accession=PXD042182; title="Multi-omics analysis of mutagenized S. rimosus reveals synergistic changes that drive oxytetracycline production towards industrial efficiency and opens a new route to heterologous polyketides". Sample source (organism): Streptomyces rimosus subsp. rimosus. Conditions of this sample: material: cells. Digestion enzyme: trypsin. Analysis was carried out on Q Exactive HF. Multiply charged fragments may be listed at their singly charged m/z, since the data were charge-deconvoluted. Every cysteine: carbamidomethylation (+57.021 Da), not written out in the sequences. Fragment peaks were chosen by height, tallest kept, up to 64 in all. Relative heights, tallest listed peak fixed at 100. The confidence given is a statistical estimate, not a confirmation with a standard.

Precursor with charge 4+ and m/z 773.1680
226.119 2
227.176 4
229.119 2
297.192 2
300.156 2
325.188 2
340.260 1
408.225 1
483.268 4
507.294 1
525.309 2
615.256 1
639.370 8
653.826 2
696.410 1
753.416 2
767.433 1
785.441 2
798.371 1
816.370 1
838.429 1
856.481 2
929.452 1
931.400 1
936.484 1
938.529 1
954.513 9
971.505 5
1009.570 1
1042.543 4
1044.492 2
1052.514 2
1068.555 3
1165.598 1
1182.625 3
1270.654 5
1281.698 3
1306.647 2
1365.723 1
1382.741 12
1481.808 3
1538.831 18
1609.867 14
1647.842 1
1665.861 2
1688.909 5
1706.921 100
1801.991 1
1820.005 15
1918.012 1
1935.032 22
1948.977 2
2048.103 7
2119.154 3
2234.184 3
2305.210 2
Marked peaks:
- y5, 483.268
- y6 +R, 639.370
- y9 +VTD, 954.513
- y11 +ID, 1182.625
- y12 +V, 1281.698
- y13 +T, 1382.741
- y14 +V, 1481.808
- y15 +G, 1538.831
- y16 +A, 1609.867
- y17 +P, 1706.921
- y18 +L, 1820.005
- y19 +D, 1935.032
- y20 +L, 2048.103
- y21 +A, 2119.154
- y22 +D, 2234.184
- y23 +A, 2305.210
- b2 +IL, 227.176
- b3 +L, 340.260
- b8, 785.441
- b9 +A, 856.481
- b10 +D, 971.505
- b11 +A, 1042.543
- b13 +LD, 1270.654
- y10-NH3, 1052.514
- y11-NH3, 1165.598
- y17-H2O, 1688.909
- y18-H2O, 1801.991
- y19-NH3, 1918.012
- b8-H2O, 767.433
- b14-H2O, 1365.723
- int(PAG), 226.119
- int(LD), 229.119
- int(DAL), 300.156
- int(PAGV), 325.188
Interpretation: ILLSTGAEADALDLPAGVTVIDVTDRPGPGR [very high]
Mods: none
Calculated monoisotopic mass: 3088.6404 Da
Precursor error: +0.8 ppm
Cleavages seen: 18 of 30
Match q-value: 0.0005
Protein: Linear gramicidin synthase subunit B (lgrB1, A0ABY3YSQ8)
Neutral mass: 3088.643 Da